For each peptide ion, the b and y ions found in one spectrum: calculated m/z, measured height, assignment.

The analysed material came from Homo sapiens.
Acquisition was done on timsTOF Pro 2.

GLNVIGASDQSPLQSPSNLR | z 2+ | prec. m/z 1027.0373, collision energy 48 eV
[
285.156(1000) "b3"
384.224(629) "b4"
489.278(880) "y4"
497.308(665) "b5"
586.331(641) "y5"
625.367(563) "b7"
673.363(437) "y6"
801.421(341) "y7"
827.426(599) "b9"
914.505(347) "y8"
1011.558(263) "y9"
1042.516(270) "b11"
1098.590(251) "y10"
1226.649(263) "y11"
1341.676(383) "y12"
1380.712(156) "b14"
1428.708(401) "y13"
1499.745(335) "y14"
1556.766(228) "y15"
1669.850(437) "y16"
]

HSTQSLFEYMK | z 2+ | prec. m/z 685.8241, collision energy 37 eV
[
278.153(300) "y2"
326.146(393) "b3"
441.217(622) "y3"
454.204(144) "b4"
541.237(278) "b5"
570.259(359) "y4"
654.321(1000) "b6"
717.328(148) "y5"
801.389(222) "b7"
830.412(233) "y6"
917.444(441) "y7"
930.432(456) "b8"
1045.502(274) "y8"
1093.495(333) "b9"
1146.550(226) "y9"
1224.535(226) "b10"
1233.582(337) "y10"
]

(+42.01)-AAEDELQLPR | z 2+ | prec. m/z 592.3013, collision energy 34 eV
[
272.172(432) "y2"
385.256(394) "y3"
429.162(318) "b4"
513.314(183) "y4"
558.204(280) "b5"
626.398(233) "y5"
671.288(87) "b6"
755.441(217) "y6"
870.468(1000) "y7"
999.511(105) "y8"
1070.548(219) "y9"
]

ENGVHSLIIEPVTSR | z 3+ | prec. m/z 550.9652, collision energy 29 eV
[
280.164(427) "y5 2+"
344.685(726) "y6 2+"
363.199(629) "y3"
462.267(858) "y4"
559.320(1000) "y5"
624.274(447) "b6"
688.362(756) "y6"
737.358(685) "b7"
801.446(731) "y7"
850.442(701) "b8"
963.526(234) "b9"
]

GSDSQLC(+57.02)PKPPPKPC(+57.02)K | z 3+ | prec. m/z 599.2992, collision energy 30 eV
[
347.120(465) "b4"
404.196(388) "y3"
412.228(740) "y7 2+"
588.262(570) "b6"
604.818(500) "y10 2+"
629.344(326) "y5"
661.360(706) "y11 2+"
725.389(1000) "y12 2+"
726.397(221) "y6"
768.905(729) "y13 2+"
823.449(407) "y7"
826.418(326) "y14 2+"
951.544(360) "y8"
973.441(326) "b9"
1048.597(298) "y9"
]